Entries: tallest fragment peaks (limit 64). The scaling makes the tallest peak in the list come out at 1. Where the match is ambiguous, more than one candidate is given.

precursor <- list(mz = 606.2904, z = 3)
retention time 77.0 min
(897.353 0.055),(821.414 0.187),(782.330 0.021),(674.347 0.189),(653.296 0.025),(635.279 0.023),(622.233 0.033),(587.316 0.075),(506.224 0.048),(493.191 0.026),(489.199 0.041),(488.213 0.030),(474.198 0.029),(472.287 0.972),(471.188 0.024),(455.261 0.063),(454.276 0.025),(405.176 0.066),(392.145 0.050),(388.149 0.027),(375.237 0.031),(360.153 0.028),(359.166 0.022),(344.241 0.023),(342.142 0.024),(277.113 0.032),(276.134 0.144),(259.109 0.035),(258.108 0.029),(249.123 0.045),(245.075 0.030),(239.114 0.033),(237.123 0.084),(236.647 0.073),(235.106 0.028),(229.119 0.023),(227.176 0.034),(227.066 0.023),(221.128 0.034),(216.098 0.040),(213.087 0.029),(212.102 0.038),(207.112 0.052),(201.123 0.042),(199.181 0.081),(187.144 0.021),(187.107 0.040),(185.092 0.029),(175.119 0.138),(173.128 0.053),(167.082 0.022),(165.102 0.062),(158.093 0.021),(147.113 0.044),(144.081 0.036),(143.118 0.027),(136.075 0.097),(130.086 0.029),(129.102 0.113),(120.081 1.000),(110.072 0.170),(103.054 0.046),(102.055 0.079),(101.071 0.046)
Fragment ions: immonium Q (101.071); immonium E (102.055); immonium F (120.081); y1-NH3 (158.093); internal-PS-H2O (167.082); internal-SL-CO (173.128); y1 (175.119); internal-PS (185.092); internal-SL (201.123); internal-FS-CO (207.112); internal-DP (213.087); internal-TF-CO (221.128); internal-ED-H2O (227.066); internal-FS (235.106); y4 2+ (236.647); internal-ED (245.075); internal-TF (249.123); internal-QE (258.108); b2-NH3 (259.109); b2 (276.134); y3 (375.237); b3-NH3 (388.149); internal-FED (392.145); b3 (405.176); y4-H2O (454.276); y4-NH3 (455.261); y4 (472.287); b4-H2O (488.213); b4-NH3 (489.199); internal-TFED (493.191); b4 (506.224); y5 (587.316); b5-H2O (635.279); b5 (653.296); y6 (674.347); b6 (782.330); y7 (821.414); b7 (897.353)
ID: FQETFEDVFSDPSLR
Certainty: high, 90%
Mass error: +9.8 ppm; Share of listed intensity explained: 76%; Bond coverage: 12 of 14; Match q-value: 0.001; Source protein: Tartrate-resistant acid phosphatase type 5 (ACP5, P09889); Taxon: Sus scrofa; Precursor neutral mass: 1815.849 Da; Residues whose order the peaks leave open: F1-Q2, S13-L14

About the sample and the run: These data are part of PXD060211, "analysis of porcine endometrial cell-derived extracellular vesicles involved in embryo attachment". The sample comes from Sus scrofa domesticus. Experimental condition: strain: primary endometrial cells; material: extracellular vesicles from cell culture medium; medium: DMEM without fetal bovine serum. Proteolysis: trypsin. Instrument used: Q Exactive.